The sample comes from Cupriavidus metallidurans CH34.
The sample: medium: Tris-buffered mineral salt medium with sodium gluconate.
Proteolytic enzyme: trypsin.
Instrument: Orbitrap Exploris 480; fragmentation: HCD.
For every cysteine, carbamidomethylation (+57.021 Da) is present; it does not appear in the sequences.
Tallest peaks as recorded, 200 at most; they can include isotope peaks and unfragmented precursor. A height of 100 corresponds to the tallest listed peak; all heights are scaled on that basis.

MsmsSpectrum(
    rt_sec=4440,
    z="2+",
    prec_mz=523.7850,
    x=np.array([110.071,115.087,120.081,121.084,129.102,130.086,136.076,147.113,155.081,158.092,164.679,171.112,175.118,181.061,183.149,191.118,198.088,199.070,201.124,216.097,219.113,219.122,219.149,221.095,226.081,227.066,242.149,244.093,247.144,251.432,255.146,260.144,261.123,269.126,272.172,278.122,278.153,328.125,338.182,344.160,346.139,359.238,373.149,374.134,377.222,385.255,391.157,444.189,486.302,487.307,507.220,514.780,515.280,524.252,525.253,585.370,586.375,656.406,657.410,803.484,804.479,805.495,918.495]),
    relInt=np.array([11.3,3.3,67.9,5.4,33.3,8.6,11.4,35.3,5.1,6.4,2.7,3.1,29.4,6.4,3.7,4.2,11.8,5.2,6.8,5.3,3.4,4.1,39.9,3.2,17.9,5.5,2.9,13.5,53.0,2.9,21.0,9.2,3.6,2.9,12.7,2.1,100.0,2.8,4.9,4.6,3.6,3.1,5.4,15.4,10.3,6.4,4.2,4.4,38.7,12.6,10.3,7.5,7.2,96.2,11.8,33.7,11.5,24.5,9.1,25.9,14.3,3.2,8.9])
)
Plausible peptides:
* QDFAVTLPR (confidence 0.99)
PTMs: none
Elemental formula: C47H75N13O14
Theoretical neutral mass: 1045.5556 Da
Bonds covered: 8 of 8
Source protein: Transcriptional regulator, MarR-family (Rmet_3146, Q1LIK8)
Protein positions: 53-61
Organism: Cupriavidus metallidurans
Neutral mass: 1045.555 Da
Fragment matches: y1 175.118, y2 272.172, y3 385.255, y4 486.302, y5 585.370, y6 656.406, y7 803.484, y8 918.495, b2 244.093, b3 391.157, y1-NH3 158.092, y2-NH3 255.146, b2-H2O 226.081, b2-NH3 227.066, b3-H2O 373.149, b3-NH3 374.134, b4-H2O 444.189, a2 216.097, precursor-H2O++ 514.780, AV internal 171.112, FA-CO internal 191.118, VT internal 201.124, FA internal 219.113, immonium F 120.081, immonium F M+1 121.084, y4 M+1 487.307, precursor-H2O++ M+1 515.280, y5 M+1 586.375, y6 M+1 657.410